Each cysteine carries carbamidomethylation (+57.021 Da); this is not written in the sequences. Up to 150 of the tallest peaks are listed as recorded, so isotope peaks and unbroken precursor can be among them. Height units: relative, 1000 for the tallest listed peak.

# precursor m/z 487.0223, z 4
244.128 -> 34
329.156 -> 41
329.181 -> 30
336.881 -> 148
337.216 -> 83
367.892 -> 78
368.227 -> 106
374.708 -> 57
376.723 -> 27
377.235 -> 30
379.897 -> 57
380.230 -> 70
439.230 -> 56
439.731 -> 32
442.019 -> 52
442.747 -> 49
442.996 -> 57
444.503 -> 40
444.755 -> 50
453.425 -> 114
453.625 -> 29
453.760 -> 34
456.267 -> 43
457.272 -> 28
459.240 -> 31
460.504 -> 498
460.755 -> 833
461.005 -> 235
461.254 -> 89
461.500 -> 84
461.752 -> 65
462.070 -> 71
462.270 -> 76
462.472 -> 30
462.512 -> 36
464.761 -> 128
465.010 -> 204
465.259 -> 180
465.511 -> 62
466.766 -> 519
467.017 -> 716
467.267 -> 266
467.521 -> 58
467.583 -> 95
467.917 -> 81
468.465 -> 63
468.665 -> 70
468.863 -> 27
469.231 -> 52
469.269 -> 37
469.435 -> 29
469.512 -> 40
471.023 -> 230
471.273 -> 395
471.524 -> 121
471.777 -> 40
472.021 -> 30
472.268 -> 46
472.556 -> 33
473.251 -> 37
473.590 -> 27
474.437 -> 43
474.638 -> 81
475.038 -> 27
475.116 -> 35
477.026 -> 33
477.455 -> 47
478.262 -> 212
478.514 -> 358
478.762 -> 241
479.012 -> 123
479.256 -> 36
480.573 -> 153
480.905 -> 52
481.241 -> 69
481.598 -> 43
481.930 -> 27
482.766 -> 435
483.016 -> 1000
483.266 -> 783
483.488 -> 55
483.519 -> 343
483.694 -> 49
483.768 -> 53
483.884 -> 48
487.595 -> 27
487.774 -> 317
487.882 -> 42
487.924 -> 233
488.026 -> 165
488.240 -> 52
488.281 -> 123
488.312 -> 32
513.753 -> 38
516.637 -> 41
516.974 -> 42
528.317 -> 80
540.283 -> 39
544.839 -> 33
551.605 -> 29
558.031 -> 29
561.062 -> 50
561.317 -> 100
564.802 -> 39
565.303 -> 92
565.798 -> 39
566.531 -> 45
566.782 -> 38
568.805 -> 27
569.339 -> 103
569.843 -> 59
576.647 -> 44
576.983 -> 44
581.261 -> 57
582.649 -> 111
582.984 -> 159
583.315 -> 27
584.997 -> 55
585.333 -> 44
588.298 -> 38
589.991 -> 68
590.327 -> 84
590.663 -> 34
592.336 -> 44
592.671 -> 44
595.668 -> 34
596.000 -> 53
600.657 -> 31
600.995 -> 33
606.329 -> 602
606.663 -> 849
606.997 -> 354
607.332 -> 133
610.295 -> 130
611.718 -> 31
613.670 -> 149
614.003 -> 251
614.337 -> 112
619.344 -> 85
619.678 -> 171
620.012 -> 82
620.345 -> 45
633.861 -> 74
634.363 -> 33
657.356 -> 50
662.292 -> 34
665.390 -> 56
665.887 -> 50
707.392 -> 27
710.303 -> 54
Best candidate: KAKGM[Oxidation]FEERVPKAKPAAA 55%
Ions assigned:
* 329.181 = y4
* 528.317 = y6 +AK
* 377.235 = y8(2+) +PK
* 336.881 = y10(3+) +RV
* 569.339 = y11(2+) +E
* 379.897 = y11(3+)
* 633.861 = y12(2+) +E
* 707.392 = y13(2+) +F
* 582.649 = y16(3+) +KGM[Oxidation]
* 606.329 = y17(3+) +A
* 595.668 = b16(3+)
* 619.344 = b17(3+) +A
* 368.227 = b4-17
* 588.298 = b10-17(2+)
* 471.023 = p-64(4+)
* 482.766 = p-17(4+)
* 337.216 = y10(3+)+i
* 380.230 = y11(3+)+i
* 471.273 = p-64(4+)+i
* 471.524 = p-64(4+)+2i
* 471.777 = p-64(4+)+3i
* 569.843 = y11(2+)+i
* 582.984 = y16(3+)+i
* 583.315 = y16(3+)+2i
* 596.000 = b16(3+)+i
* 606.663 = y17(3+)+i
* 606.997 = y17(3+)+2i
* 607.332 = y17(3+)+3i
* 619.678 = b17(3+)+i
* 620.012 = b17(3+)+2i
* 620.345 = b17(3+)+3i
* 634.363 = y12(2+)+i

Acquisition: This one is from Chlamydomonas reinhardtii. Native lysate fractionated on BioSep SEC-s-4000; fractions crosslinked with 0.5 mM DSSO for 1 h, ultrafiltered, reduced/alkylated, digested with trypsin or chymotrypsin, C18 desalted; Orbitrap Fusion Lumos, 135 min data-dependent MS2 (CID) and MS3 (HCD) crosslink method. Recorded for this sample: run type: fraction series; strain: UTEX 90; material: whole-cell native extract; treatment: DSSO crosslinking (0.5 mM, 1 hour); extract: size exclusion chromatography fraction of native extract; fraction: SEC fraction 16. The enzyme used for digestion was chymotrypsin. Tandem mass spectra were obtained on Orbitrap Fusion Lumos by means of CID fragmentation.